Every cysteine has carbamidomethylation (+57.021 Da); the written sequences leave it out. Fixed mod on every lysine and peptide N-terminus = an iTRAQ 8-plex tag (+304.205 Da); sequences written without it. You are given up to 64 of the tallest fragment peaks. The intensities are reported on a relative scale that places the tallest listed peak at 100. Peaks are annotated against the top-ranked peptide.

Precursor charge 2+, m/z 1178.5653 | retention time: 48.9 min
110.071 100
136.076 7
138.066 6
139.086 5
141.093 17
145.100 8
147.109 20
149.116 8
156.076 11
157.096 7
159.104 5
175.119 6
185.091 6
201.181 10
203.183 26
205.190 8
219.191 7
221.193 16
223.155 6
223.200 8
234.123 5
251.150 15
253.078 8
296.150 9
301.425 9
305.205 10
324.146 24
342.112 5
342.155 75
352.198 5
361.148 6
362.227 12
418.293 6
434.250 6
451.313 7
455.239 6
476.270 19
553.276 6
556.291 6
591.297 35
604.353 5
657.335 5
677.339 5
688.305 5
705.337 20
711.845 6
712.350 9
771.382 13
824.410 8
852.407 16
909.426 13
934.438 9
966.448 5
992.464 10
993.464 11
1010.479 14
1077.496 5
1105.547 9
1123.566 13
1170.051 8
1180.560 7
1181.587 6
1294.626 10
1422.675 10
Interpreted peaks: 342.16 y2 +HW, 455.24 y3 +L, 556.29 y4 +T, 657.34 y5 +T, 771.38 y7 +GG, 934.44 y8 +Y, 362.23 b1 +G, 476.27 b2 +N, 591.30 b3 +D, 705.34 b4 +N, 852.41 b5 +F, 909.43 b6 +G, 1010.48 b7 +T, 1123.57 b8 +L, 1294.63 b10 +GN, 1422.68 b11 +Q, 324.15 y2-H2O, 688.31 b4-NH3, 992.46 b7-H2O, 993.46 b7-NH3, 1105.55 b8-H2O, 824.41 a5, 1170.05 precursor-NH3(2+), 223.16 int LH-CO, 251.15 int LH, 352.20 int TLH, 110.07 imm H, 136.08 imm Y
Shortlist:
1. GNDNFGTLGNQYGGTTLHW, probability 0.99
Modified residues: only the fixed ones; Calculated mass: 2355.1187 Da; Matched intensity: 62%; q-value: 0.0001; Order taken from the database: G9-N10, H18-W19

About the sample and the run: The sample is from Penaeus vannamei. Conditions of this sample: material: hepatopancreas; treatment: white spot syndrome virus infection; time: 12 h post infection. Digestion enzyme: trypsin. These spectra were measured on Q Exactive HF.